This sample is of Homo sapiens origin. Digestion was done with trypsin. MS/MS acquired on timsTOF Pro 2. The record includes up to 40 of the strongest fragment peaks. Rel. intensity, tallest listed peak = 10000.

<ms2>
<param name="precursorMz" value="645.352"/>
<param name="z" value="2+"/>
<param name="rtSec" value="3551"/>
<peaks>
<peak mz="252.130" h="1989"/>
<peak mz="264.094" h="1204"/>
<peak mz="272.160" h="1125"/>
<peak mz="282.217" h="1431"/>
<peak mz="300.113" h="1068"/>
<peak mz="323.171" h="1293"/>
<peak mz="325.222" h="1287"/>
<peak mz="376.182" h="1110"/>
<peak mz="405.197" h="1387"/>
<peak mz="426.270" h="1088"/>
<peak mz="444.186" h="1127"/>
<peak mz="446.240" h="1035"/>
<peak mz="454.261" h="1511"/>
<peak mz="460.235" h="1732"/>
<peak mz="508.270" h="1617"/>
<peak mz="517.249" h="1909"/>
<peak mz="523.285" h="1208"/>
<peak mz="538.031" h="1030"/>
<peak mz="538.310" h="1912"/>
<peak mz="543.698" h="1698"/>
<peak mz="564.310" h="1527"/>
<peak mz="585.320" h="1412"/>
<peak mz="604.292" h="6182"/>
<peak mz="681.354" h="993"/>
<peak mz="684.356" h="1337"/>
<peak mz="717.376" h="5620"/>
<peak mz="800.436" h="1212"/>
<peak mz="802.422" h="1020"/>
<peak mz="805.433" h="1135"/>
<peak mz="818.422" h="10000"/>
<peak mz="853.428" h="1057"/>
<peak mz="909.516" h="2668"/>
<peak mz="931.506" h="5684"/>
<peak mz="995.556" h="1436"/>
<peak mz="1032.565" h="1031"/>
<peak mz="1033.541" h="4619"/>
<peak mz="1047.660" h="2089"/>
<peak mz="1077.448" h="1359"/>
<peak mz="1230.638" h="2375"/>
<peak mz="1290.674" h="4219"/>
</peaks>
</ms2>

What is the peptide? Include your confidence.
GSLTLTISGESPK, 0.99

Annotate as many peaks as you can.
460.235 y(4), 604.292 y(6), 717.376 y(7), 818.422 y(8), 931.506 y(9), 508.270 y(10)-NH3++, 454.261 b(5)-H2O

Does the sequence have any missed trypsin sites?
Zero.

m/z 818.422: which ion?
The signal at m/z 818.422 corresponds to y(8), namely the last 8 residues (TISGESPK), charge 1+.